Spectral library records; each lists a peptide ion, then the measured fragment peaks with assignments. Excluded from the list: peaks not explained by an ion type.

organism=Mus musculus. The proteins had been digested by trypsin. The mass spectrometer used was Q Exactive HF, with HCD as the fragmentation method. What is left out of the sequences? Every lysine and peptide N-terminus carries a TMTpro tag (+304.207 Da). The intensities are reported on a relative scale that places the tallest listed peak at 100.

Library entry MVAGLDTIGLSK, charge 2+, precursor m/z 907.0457
[305.2148,29] [tag ion]
[357.1773,3] [internal-AGLD]
[387.1881,3] [internal-GLDT]
[408.2608,28] [a1]
[436.2559,100] [b1]
[451.3210,43] [y1]
[507.3298,14] [a2]
[535.3251,70] [b2]
[538.3537,56] [y2]
[578.3672,5] [a3]
[606.3625,46] [b3]
[651.4381,15] [y3]
[663.3843,36] [b4]
[708.4602,73] [y4]
[748.4739,12] [a5]
[776.4689,26] [b5]
[821.5446,18] [y5]
[891.4960,62] [b6]
[898.0389,3] [prec-H2O++]
[904.5818,3] [y6-H2O]
[922.5925,34] [y6]
[964.5481,6] [a7]
[974.5330,11] [b7-H2O]
[992.5439,36] [b7]
[1037.6196,18] [y7]
[1077.6334,7] [a8]
[1087.6183,11] [b8-H2O]
[1105.6287,21] [b8]
[1150.7026,5] [y8]
[1162.6503,27] [b9]
[1207.7257,17] [y9]
[1247.7401,5] [a10]
[1275.7340,14] [b10]
[1278.7627,16] [y10]
[1344.7518,3] [b11-H2O]
[1362.7668,5] [b11]
[1377.8320,10] [y11]
Confidence: 99%

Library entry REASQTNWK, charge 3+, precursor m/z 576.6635
[159.0922,84] [imm(W)]
[305.2151,31] [tag ion]
[310.6911,18] [y2-NH3++]
[438.7481,20] [b5++]
[451.3210,100] [y1]
[546.2938,61] [b7++]
[570.9883,14] [prec-NH3+++]
[573.3339,33] [b2-NH3]
[625.3370,23] [y8-H2O++]
[637.4019,58] [y2]
[639.3347,14] [b8++]
[644.3716,32] [b3-NH3]
[731.4049,18] [b4-NH3]
[751.4458,32] [y3]
[848.4940,15] [a5]
[852.4950,17] [y4]
[859.4617,17] [b5-NH3]
[876.4912,17] [b5]
[949.5442,20] [a6]
[977.5378,14] [b6]
[1063.5853,30] [a7]
[1091.5818,63] [b7]
[1249.6659,42] [y8-H2O]
Confidence: 99%